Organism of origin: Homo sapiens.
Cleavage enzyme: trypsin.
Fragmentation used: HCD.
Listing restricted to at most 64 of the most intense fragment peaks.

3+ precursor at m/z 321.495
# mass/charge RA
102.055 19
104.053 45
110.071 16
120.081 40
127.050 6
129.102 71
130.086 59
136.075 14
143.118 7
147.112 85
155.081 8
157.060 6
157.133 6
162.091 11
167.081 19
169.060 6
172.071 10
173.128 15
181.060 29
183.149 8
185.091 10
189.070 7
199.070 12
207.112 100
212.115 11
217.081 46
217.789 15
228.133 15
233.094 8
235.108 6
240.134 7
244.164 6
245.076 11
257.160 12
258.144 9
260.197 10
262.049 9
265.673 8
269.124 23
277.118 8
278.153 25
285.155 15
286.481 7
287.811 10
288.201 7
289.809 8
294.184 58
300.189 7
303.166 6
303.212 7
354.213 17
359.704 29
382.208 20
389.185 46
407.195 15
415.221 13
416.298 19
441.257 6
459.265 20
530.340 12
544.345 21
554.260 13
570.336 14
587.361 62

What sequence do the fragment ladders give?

The precursor at m/z 321.495, charge 3+, has a neutral mass of 961.463 Da.

Here is the y series, read from the C-terminus and starting from water plus a proton (19.018):
y1 147.112: +128.094 = K
y2 303.212: +156.100 = R
y3 416.298: +113.086 = L/I
y4 530.340: +114.042 = N
y5 587.361: +57.021 = G
What remains between the final y ion and the whole peptide (MH+)? 375.11 = unidentified residues

Together the steps give <gap 375.11>GNLRK, with each open stretch written as its mass. L stands for leucine or isoleucine, which have the same mass.

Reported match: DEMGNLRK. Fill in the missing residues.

The gap of 375.11 is DEM, calculated 375.110.
Whole peptide: calculated 961.465 Da, measured 961.463.

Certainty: 0.99
Assignments: 147.112 (y1), 129.102 (y1-H2O), 587.361 (y5), 130.086 (y1-NH3), 294.184 (y5(2+)), 217.081 (a2), 104.053 (imm M), 359.704 (y6(2+)), 102.055 (imm E), 416.298 (y3), 285.155 (internal GNL), 570.336 (y5-NH3), 415.221 (y7-H2O(2+)), 257.160 (y4-NH3(2+)), 530.340 (y4), 245.076 (b2), 265.673 (y4(2+)), 303.212 (y2), 441.257 (internal GNLR)